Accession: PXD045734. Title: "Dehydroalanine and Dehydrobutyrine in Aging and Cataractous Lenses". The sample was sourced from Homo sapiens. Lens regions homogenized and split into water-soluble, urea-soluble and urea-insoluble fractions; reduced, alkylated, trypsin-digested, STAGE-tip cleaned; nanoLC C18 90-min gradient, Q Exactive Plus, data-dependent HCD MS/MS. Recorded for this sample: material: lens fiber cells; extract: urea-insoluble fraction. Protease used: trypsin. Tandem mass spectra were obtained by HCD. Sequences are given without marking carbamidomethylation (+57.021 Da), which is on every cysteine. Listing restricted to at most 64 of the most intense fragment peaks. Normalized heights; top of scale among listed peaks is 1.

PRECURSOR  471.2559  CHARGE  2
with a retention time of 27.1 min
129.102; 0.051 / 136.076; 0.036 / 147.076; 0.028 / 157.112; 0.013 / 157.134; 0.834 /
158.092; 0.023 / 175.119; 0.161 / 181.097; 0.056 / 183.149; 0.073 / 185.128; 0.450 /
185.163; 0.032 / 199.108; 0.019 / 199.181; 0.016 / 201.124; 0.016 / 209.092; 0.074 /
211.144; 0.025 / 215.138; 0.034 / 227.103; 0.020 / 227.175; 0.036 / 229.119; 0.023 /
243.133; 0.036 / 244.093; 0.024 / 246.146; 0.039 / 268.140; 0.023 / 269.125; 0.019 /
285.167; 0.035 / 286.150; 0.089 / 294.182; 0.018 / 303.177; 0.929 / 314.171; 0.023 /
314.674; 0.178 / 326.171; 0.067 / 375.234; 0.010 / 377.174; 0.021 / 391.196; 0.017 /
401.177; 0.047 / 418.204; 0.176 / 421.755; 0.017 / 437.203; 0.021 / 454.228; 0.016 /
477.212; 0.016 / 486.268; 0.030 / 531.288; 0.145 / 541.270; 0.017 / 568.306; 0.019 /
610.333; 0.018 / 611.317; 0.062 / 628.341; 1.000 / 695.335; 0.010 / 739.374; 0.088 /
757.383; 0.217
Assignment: unassigned